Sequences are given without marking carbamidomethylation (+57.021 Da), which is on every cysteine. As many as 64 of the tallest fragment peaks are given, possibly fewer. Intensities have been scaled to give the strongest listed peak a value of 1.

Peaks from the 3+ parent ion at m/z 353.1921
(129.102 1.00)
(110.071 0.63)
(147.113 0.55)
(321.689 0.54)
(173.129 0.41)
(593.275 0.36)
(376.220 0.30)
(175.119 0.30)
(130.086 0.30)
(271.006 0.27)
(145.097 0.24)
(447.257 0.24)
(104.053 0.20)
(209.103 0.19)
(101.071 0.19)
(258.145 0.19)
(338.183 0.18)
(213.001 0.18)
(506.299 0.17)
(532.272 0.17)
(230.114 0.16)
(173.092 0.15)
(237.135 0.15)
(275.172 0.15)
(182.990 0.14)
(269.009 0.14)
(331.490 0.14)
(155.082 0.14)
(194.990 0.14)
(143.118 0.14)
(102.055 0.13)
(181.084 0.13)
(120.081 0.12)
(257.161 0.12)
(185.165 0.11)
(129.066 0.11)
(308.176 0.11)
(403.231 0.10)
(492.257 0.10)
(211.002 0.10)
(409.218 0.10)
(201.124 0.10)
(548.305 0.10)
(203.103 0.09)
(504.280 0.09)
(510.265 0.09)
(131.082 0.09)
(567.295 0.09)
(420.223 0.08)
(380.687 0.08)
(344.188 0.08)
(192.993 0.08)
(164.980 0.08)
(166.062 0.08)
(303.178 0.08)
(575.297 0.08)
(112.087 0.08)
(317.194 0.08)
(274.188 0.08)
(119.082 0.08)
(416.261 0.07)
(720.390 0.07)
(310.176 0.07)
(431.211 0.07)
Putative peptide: TVHATTATQK
Probability correct: 99%
Alternative assignments: none
Modified residues: none; Chemical formula: C44H76N14O16; Bonds covered: 8 of 9; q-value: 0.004; Neutral mass: 1056.554 Da; Termini: one end was not made by the enzyme; Order taken from the database: T1-V2
Marked peaks: y1 (147.113) | y2 (275.172) | y3 (376.220) | y4 (447.257) | y5 (548.305) | y7 (720.390) | b2 (201.124) | b3 (338.183) | b4 (409.218) | b5 (510.265) | y1-H2O (129.102) | y1-NH3 (130.086) | y2-H2O (257.161) | y2-NH3 (258.145) | y8-H2O 2+ (420.223) | b5-H2O (492.257) | a2 (173.129) | Q immonium (101.071) | H immonium (110.071)

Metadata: Proteins were digested with trypsin. Run on Orbitrap Exploris 480, fragmented with HCD.